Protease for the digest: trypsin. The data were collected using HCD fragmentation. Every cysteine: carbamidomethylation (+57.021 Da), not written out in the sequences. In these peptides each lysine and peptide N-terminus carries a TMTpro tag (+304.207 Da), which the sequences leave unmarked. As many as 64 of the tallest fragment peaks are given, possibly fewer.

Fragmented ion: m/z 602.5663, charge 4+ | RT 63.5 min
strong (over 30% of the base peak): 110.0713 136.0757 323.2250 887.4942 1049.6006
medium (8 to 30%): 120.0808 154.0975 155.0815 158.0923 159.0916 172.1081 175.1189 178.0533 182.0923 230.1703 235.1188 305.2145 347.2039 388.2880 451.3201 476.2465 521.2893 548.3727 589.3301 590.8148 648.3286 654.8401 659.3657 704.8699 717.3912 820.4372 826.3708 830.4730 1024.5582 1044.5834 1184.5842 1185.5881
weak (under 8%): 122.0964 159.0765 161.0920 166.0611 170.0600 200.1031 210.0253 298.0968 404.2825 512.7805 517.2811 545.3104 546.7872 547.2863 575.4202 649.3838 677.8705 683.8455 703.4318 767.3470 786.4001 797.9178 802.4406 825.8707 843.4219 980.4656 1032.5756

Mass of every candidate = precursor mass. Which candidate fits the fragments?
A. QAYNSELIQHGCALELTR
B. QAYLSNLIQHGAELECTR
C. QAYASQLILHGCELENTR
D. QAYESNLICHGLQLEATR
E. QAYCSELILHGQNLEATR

Which one? D, QAYESNLICHGLQLEATR. b and y ions that find a matching peak: 2 for A, 2 for B, 1 for C, 10 for D and 4 for E.

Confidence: high
Peak annotations: 110.07: H immonium, 136.08: Y immonium, 158.09: y1-NH3, 175.12: y1, 305.21: whole tag, 347.20: y3, 476.25: y4, 512.78: y9(2+), 589.33: y5, 717.39: y6, 830.47: y7, 887.49: y8, 980.47: b6-NH3, 1024.56: y9, 1184.58: y10, 1185.59: y10 13C